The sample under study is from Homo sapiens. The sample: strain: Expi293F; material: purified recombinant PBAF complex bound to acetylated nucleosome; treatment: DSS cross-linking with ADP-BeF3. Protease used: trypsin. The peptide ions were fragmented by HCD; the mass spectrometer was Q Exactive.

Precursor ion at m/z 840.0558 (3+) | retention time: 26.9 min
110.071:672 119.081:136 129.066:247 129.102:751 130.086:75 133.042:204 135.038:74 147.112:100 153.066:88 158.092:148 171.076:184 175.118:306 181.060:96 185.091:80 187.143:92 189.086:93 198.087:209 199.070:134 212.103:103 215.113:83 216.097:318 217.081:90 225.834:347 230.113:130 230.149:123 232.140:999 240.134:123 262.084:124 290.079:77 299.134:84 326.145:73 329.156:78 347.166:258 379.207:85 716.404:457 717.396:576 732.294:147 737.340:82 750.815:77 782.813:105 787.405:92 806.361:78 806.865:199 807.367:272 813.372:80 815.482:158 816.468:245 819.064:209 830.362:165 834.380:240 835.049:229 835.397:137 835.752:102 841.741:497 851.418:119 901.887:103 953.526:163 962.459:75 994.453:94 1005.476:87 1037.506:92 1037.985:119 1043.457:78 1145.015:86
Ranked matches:
1) GATNTSNGDTKENEM[+15.9949]HVGSLLNGR - probable, 90%
Calculated monoisotopic mass: 2517.1514 Da
Backbone bonds with an ion: 5 of 23
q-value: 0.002
Protein's organism: Homo sapiens
Order not fixed by the main ion series: G1-A2, N4-V17, G18-N22
Peaks accounted for:
110.071 672 Imm-H
119.081 136 none
129.066 247 b2
129.102 751 none
130.086 75 none
133.042 204 none
135.038 74 none
147.112 100 none
153.066 88 none
158.092 148 y1-NH3
171.076 184 none
175.118 306 y1
181.060 96 none
185.091 80 none
187.143 92 none
189.086 93 none
198.087 209 none
199.070 134 none
212.103 103 b3-H2O
215.113 83 y2-NH3
216.097 318 none
217.081 90 none
225.834 347 none
230.113 130 b3
230.149 123 none
232.140 999 y2
240.134 123 none
262.084 124 none
290.079 77 none
299.134 84 none
326.145 73 b4-H2O
329.156 78 y3-NH3
347.166 258 none
379.207 85 none
716.404 457 y7
717.396 576 none
732.294 147 none
737.340 82 none
750.815 77 none
782.813 105 none
787.405 92 none
806.361 78 none
806.865 199 none
807.367 272 none
813.372 80 none
815.482 158 none
816.468 245 none
819.064 209 none
830.362 165 none
834.380 240 p-NH3 3+
835.049 229 none
835.397 137 none
835.752 102 none
841.741 497 none
851.418 119 none
901.887 103 b17 2+
953.526 163 none
962.459 75 none
994.453 94 none
1005.476 87 none
1037.506 92 none
1037.985 119 none
1043.457 78 none
1145.015 86 none